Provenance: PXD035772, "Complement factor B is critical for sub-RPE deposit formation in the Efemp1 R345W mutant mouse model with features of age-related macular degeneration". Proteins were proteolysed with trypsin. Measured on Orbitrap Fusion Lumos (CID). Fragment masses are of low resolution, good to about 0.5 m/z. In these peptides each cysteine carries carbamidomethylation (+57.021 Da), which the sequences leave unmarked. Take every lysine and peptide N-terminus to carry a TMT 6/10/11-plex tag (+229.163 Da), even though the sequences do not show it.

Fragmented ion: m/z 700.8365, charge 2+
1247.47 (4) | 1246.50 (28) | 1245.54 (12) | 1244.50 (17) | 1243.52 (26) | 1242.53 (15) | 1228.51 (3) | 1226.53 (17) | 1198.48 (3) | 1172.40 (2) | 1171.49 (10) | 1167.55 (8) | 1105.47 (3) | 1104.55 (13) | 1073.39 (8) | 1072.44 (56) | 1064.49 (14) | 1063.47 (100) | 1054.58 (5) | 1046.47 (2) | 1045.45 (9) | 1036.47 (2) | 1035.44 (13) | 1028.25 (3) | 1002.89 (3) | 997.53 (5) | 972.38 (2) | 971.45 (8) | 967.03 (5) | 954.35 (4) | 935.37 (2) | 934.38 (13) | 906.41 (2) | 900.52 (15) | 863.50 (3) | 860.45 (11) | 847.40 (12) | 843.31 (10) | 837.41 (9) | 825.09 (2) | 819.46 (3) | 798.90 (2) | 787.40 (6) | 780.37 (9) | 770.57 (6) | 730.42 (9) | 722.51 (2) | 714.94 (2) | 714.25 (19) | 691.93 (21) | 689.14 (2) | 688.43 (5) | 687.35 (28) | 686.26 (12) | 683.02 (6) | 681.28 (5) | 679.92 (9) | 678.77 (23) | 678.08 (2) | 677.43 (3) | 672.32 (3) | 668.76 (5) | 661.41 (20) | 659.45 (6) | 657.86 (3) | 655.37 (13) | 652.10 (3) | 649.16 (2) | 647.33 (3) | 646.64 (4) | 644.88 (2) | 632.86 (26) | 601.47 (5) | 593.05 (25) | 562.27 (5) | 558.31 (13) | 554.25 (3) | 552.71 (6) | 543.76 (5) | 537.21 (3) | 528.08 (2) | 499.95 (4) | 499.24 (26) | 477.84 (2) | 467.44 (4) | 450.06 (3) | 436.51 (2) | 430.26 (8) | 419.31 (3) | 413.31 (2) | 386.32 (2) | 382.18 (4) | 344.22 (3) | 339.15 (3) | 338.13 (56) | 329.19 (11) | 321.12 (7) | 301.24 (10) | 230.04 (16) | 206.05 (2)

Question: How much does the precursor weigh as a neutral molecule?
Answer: 1399.658 Da, found by subtracting 1.00728 from the m/z and multiplying the difference by 2.

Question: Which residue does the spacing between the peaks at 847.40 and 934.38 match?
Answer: A residue mass of 87.03, that of serine (S), matches the observed gap of 86.98.

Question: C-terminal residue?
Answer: R = arginine.

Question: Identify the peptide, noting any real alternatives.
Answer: VTQECSEYR
Match confidence: 0.99

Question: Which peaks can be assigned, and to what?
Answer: 1063.47 is b7, 1072.44 is y8, 338.13 is y2, 687.35 is b4, 691.93 is parent-H2O^2, 714.25 is y5, 1226.53 is b8, 1064.49 is b7 13C, 934.38 is b6, 1035.44 is a7, 558.31 is b3, 847.40 is b5, 329.19 is b1, 301.24 is a1, 843.31 is y6, 1045.45 is b7-H2O, 1073.39 is y8 13C, 971.45 is y7, 430.26 is b2, 321.12 is y2-NH3, 688.43 is b4 13C, 954.35 is y7-NH3, 1198.48 is a8, 554.25 is y4, 935.37 is b6 13C, 972.38 is y7 13C, 906.41 is a6

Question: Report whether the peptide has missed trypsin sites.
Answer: It has none.